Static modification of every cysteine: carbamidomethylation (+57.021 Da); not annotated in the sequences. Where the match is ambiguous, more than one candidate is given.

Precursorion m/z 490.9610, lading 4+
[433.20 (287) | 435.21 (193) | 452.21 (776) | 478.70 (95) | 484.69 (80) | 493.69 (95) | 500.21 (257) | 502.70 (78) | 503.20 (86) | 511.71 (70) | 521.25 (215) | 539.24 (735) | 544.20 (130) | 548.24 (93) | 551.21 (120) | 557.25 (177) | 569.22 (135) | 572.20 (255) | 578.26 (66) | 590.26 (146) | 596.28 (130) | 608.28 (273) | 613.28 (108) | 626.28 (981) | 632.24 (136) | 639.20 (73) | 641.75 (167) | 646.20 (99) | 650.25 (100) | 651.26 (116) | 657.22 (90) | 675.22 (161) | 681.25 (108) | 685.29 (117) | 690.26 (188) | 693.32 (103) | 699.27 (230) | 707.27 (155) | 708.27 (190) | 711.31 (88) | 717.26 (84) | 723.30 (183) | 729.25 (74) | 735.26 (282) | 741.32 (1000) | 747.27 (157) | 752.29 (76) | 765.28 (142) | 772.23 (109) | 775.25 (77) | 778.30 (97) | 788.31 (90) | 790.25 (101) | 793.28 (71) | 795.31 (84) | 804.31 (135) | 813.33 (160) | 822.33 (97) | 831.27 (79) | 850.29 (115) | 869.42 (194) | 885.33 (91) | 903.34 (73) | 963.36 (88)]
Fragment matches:
626.28	y5
741.32	y6 +D
869.42	y7 +K
435.21	y7++
557.25	y9++ +DE
708.27	y11++ +D[+23.9581]Y
822.33	y13++ +DL
433.20	b4
685.29	b6 +LD[+23.9581]
963.36	b8 +YD
521.25	y4-H2O
608.28	y5-H2O
723.30	y6-H2O
548.24	y9-H2O++
699.27	y11-H2O++
813.33	y13-H2O++
885.33	b15-NH3++
Best match: IGFDLDYDEKDSSYNR, carrying an aluminium ion in place of three protons (+23.958 Da) at an undetermined site
Match probability: 90%
Measured neutral mass: 1959.815 Da

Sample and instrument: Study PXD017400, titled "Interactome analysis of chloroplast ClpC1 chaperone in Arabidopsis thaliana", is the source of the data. The sample analysed here came from Arabidopsis thaliana. Sample details: material: rosette leaf, StrepTactin affinity eluate. Digestion protease: trypsin. Measurements were performed with Q Exactive as the instrument.